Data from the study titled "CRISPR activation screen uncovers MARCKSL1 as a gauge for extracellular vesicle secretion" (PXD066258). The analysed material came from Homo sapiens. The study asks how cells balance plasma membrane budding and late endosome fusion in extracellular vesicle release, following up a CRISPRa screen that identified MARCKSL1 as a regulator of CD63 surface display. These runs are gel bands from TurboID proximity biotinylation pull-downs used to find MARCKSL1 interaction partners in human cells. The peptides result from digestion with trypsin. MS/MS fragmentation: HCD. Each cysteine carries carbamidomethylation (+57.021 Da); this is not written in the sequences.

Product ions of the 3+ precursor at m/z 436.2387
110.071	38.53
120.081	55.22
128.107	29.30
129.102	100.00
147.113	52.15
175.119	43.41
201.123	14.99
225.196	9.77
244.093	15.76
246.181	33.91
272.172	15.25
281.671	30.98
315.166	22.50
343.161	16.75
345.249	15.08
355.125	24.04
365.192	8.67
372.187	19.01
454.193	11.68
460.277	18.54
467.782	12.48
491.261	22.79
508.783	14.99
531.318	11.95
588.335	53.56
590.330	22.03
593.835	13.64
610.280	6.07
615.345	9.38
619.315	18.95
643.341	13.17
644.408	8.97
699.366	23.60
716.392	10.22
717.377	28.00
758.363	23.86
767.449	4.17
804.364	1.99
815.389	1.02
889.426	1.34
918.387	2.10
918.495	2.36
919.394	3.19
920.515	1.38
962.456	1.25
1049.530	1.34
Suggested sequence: FKASGVEGADVVK
How sure: near certain, 99%
Mods: none; Monoisotopic mass: 1305.6929 Da; Mass error: +1.1 ppm; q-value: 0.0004; From protein: Hexokinase-1 (HK1, P19367); Protein positions: 175-187; Taxon: Homo sapiens
Annotated peaks: 147.113 y1 +K; 246.181 y2 +V; 345.249 y3 +V; 460.277 y4 +D; 531.318 y5 +A; 588.335 y6 +G; 717.377 y7 +E; 491.261 b5; 590.330 b6 +V; 962.456 b10; 129.102 y1-H2O; 699.366 y7-H2O; 244.093 int GAD; 315.166 int ASGV; 343.161 int GVEG; 120.081 immonium F